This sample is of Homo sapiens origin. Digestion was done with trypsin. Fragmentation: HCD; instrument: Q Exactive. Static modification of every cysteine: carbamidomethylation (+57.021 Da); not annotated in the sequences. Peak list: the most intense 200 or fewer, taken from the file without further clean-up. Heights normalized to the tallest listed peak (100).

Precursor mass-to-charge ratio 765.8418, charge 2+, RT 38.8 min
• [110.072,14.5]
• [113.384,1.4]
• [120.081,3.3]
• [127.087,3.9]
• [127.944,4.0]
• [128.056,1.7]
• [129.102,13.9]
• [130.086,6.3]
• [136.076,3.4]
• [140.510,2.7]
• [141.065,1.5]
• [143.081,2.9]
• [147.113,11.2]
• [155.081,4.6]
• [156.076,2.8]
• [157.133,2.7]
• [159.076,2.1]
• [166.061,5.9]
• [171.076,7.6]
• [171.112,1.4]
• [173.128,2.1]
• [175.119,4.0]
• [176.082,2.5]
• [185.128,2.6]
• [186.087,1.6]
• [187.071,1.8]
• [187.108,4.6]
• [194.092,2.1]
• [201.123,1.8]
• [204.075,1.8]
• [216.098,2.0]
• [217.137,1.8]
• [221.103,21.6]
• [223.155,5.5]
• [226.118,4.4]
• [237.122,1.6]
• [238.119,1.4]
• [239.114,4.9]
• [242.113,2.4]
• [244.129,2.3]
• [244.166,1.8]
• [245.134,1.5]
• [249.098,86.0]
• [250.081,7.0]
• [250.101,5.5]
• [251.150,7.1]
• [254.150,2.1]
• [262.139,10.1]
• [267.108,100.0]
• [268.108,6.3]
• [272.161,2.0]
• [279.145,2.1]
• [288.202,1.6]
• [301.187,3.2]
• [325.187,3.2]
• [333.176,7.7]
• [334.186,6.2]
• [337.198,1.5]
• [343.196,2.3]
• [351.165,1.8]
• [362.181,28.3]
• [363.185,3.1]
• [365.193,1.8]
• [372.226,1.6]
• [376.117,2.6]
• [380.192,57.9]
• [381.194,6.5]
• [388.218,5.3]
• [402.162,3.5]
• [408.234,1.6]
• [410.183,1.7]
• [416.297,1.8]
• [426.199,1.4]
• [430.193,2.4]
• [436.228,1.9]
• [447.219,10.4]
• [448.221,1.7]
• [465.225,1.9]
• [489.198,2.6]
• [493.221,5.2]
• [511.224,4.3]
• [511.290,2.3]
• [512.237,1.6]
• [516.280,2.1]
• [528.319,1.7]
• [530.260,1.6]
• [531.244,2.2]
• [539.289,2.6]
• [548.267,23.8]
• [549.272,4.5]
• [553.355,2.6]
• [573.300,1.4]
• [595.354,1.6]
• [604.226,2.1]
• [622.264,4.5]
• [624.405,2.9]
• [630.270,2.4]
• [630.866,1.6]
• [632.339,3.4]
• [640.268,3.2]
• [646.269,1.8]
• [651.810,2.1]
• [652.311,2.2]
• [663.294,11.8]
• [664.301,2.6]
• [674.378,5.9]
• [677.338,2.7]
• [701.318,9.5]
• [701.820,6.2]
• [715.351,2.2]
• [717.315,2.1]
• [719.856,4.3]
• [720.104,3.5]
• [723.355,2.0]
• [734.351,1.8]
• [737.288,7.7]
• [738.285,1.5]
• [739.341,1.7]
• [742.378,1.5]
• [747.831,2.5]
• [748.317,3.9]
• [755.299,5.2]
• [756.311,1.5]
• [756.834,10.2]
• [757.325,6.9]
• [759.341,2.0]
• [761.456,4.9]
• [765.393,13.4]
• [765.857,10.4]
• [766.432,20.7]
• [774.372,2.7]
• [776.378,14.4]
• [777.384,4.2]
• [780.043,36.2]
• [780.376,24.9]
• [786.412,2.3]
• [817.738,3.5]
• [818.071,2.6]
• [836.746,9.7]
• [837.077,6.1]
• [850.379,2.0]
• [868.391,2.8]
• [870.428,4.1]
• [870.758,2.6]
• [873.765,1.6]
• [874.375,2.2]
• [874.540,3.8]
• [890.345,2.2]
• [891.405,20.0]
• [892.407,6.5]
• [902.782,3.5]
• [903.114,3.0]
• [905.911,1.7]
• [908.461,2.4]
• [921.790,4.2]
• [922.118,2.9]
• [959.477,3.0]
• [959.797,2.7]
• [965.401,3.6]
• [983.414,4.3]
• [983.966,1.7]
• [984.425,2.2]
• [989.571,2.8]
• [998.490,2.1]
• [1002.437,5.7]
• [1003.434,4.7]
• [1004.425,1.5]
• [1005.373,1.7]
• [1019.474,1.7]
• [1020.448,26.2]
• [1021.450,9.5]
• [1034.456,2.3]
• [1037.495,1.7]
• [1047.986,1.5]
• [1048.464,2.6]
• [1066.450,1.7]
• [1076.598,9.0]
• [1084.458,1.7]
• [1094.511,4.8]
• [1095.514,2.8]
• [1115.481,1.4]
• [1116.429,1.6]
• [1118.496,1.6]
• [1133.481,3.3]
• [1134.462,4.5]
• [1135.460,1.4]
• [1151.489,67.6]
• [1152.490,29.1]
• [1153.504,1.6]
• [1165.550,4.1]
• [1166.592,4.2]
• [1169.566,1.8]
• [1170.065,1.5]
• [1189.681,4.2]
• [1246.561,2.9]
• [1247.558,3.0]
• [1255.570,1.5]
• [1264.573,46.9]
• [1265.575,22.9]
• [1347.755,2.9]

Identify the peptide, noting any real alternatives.
EHIMEDLDTNADK
How sure: 0.99

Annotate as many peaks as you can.
147.113 → y1+
262.139 → y2+
333.176 → y3+
447.219 → y4+
548.267 → y5+
663.294 → y6+
776.378 → y7+
891.405 → y8+
1020.448 → y9+
1151.489 → y10+
1264.573 → y11+
701.318 → y12++
267.108 → b2+
380.192 → b3+
755.299 → b6+
868.391 → b7+
983.414 → b8+
1084.458 → b9+
129.102 → y1-H2O+
130.086 → y1-NH3+
244.129 → y2-H2O+
430.193 → y4-NH3+
530.260 → y5-H2O+
531.244 → y5-NH3+
646.269 → y6-NH3+
874.375 → y8-NH3+
1002.437 → y9-H2O+
1133.481 → y10-H2O+
1134.462 → y10-NH3+
1246.561 → y11-H2O+
249.098 → b2-H2O+
362.181 → b3-H2O+
493.221 → b4-H2O+
622.264 → b5-H2O+
737.288 → b6-H2O+
850.379 → b7-H2O+
965.401 → b8-H2O+
1066.450 → b9-H2O+
239.114 → a2+
756.834 → precursor-H2O++
757.325 → precursor-NH3++
159.076 → int(AD-CO)
186.087 → int(NA)
187.071 → int(AD)
216.098 → int(TN)
223.155 → int(HI-CO)
251.150 → int(HI)
376.117 → int(MED)
402.162 → int(DTNA)
489.198 → int(IMED)
110.072 → imm(H)
250.101 → b2-H2O+ isotope
363.185 → b3-H2O+ isotope
381.194 → b3+ isotope
448.221 → y4+ isotope
549.272 → y5+ isotope
664.301 → y6+ isotope
701.820 → y12++ isotope
738.285 → b6-H2O+ isotope
777.384 → y7+ isotope
892.407 → y8+ isotope
984.425 → b8+ isotope
1003.434 → y9-H2O+ isotope
1021.450 → y9+ isotope
1135.460 → y10-NH3+ isotope
1152.490 → y10+ isotope
1247.558 → y11-H2O+ isotope
1265.575 → y11+ isotope

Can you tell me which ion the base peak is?
m/z 267.108, ion b2+, the first 2 residues (EH), charge 1+.

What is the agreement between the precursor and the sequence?
Theory gives m/z 765.8407; the error is then +1.5 ppm.

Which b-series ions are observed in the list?
b2, b3, b6, b7, b8 and b9.

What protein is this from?
Protein S100-A9 (S100A9, P06702), residues 60 to 72.